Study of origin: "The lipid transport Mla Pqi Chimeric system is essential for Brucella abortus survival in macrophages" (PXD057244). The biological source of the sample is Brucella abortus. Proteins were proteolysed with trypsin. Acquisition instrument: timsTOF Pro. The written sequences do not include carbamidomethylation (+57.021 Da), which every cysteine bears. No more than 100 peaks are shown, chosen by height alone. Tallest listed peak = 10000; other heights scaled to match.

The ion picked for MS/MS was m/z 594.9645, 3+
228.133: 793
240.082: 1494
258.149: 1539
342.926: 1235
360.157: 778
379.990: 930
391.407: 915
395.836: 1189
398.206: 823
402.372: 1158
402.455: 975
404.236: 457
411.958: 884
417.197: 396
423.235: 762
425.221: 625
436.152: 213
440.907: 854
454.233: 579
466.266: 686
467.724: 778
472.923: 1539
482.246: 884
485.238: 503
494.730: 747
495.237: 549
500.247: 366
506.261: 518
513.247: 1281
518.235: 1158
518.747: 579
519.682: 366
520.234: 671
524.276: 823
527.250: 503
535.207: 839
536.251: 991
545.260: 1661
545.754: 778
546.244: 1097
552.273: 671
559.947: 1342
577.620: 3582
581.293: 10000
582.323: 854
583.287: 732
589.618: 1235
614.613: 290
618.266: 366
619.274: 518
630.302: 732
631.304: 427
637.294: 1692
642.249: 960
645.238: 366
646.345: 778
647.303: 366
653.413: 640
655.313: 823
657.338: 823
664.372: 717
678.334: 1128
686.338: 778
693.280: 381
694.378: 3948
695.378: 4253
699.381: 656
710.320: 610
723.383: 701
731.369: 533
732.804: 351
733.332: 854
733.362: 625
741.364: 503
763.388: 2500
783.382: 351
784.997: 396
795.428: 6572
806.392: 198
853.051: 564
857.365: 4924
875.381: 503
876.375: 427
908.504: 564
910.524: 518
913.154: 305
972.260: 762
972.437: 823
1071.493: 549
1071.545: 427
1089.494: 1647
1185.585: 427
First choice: EQGKTESDLTLGTFEK [highly likely]
PTMs: none; Molecular formula: C76H123N19O30; Monoisotopic mass: 1781.8683 Da; Error: +1.9 ppm; Share of listed intensity explained: 41%; Cleavages seen: 6 of 15; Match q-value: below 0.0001
Matched peaks:
258.15	y2-H2O
417.20	SDLT internal
425.22	b4-H2O
494.73	b9(2+)
506.26	y4-H2O
524.28	y4
527.25	b5-NH3
536.25	b10-H2O(2+)
545.26	b10(2+)
581.29	y5
630.30	b12(2+)
655.31	b6-H2O
694.38	y6
763.39	y14(2+)
795.43	y7
857.37	b8-H2O
875.38	b8
908.50	y8
1071.49	b10-H2O
1089.49	b10
1185.59	b11-NH3